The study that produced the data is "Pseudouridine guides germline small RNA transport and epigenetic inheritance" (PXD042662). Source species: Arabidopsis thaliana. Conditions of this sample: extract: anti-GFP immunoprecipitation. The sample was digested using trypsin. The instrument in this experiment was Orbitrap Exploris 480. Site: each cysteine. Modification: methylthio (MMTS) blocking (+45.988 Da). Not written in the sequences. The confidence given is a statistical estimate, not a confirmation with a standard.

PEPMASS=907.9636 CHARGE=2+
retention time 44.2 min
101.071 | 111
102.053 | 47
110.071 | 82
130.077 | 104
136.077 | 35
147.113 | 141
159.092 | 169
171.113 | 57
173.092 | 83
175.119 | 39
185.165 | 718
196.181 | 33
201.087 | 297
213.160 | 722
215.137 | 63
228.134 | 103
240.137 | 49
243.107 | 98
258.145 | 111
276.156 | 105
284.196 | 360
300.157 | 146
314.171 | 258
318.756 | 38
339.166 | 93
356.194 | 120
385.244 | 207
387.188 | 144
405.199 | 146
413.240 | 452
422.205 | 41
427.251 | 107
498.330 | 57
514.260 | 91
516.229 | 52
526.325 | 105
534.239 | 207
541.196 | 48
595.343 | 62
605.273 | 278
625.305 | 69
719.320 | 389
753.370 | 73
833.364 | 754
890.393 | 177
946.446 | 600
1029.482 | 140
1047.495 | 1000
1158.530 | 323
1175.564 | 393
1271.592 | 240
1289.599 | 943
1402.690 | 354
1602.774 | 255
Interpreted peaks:
| m/z | ion |
|---|---|
| 147.113 | y1 |
| 276.156 | y2 |
| 405.199 | y3 |
| 534.239 | y4 |
| 605.273 | y5 |
| 719.320 | y6 |
| 833.364 | y7 |
| 946.446 | y8 |
| 1047.495 | y9 |
| 1175.564 | y10 |
| 1289.599 | y11 |
| 1402.690 | y12 |
| 1602.774 | y14 |
| 213.160 | b2 |
| 284.196 | b3 |
| 413.240 | b4 |
| 526.325 | b5 |
| 258.145 | y2-H2O |
| 387.188 | y3-H2O |
| 516.229 | y4-H2O |
| 1029.482 | y9-H2O |
| 1158.530 | y10-NH3 |
| 1271.592 | y11-H2O |
| 185.165 | a2 |
| 385.244 | a4 |
| 498.330 | a5 |
| 171.113 | internal VA |
| 173.092 | internal AE-CO |
| 201.087 | internal AE |
| 215.137 | internal TL |
| 228.134 | internal LN |
| 243.107 | internal NQ |
| 300.157 | internal VAE |
| 314.171 | internal AEL |
| 356.194 | internal LNQ |
| 101.071 | imm(Q) |
Putative IDs:
- LVAELNQTLNNAEEEK, confident, 99%
PTMs: none | Formula: C76H127N21O30 | Monoisotopic mass: 1813.9058 Da | Precursor error: +3.8 ppm | Cleavages seen: 14 of 15 | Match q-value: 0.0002 | Neutral mass: 1813.913 Da | Order not fixed by the main ion series: L1-V2